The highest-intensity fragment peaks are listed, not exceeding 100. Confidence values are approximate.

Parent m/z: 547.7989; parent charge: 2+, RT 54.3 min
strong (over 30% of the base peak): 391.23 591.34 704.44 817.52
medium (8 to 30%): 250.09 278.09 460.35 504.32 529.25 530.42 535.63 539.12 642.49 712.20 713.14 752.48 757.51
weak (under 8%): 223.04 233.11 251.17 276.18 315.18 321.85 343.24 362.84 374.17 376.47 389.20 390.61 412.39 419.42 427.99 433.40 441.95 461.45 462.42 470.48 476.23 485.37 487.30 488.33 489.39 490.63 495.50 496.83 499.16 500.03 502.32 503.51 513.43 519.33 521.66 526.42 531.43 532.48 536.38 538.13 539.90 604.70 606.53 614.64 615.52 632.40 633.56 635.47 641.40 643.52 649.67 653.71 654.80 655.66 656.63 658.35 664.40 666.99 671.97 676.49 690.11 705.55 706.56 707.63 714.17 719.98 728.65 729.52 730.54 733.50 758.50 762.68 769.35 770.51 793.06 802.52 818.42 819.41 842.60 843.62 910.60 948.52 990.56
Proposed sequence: NYLIMALEK (confidence 0.99)
PTMs: none | Error: -0.8 ppm | Stretches of unproven order: N1-Y2
Fragment assignments: y2 at 276.18 | y3 at 389.20 | y4 at 460.35 | y5 at 591.34 | y6 at 704.44 | y7 at 817.52 | b2 at 278.09 | b3 at 391.23 | b4 at 504.32 | b8 at 948.52 | b3-NH3 at 374.17 | b4-NH3 at 487.30 | a2 at 250.09 | p-H2O^2 at 539.12 | y4+i at 461.45 | y6+i at 705.55 | y7+i at 818.42

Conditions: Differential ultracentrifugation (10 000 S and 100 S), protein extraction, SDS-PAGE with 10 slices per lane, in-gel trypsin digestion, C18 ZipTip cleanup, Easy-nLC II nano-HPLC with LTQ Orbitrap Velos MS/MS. Experimental condition: run type: fraction series; organism: Methanosaeta and Candidatus Velamenicoccus archaeovorus (enrichment culture); material: cells; medium: methanogenic medium with limonene as carbon source; fraction: gel slice 10. Proteolysis: trypsin. The peptide ions were fragmented by CID; the mass spectrometer was LTQ Orbitrap Velos. The fragment scans are low resolution (about ±0.5 m/z).